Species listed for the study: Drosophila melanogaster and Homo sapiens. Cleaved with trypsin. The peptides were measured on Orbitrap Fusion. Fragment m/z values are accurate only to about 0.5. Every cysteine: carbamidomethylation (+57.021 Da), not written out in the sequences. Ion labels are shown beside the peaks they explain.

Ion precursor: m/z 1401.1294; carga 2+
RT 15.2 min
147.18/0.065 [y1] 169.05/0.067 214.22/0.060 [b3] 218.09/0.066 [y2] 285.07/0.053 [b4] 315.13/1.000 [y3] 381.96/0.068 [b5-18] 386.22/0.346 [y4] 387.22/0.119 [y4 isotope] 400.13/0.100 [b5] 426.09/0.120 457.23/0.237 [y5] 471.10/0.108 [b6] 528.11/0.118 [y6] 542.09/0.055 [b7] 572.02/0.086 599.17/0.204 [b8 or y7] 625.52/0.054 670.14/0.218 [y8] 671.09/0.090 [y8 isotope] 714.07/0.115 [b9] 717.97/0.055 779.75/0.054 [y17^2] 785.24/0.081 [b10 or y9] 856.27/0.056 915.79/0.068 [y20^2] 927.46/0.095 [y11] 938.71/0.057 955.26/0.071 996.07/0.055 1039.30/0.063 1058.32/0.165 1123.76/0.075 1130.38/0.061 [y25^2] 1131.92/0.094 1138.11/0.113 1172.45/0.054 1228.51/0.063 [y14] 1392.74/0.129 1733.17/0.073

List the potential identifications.
AAAADAAGDAADNGTSKDGEDAADAAAAAPAK
Chance of being right: 0.99
Alternative assignments: -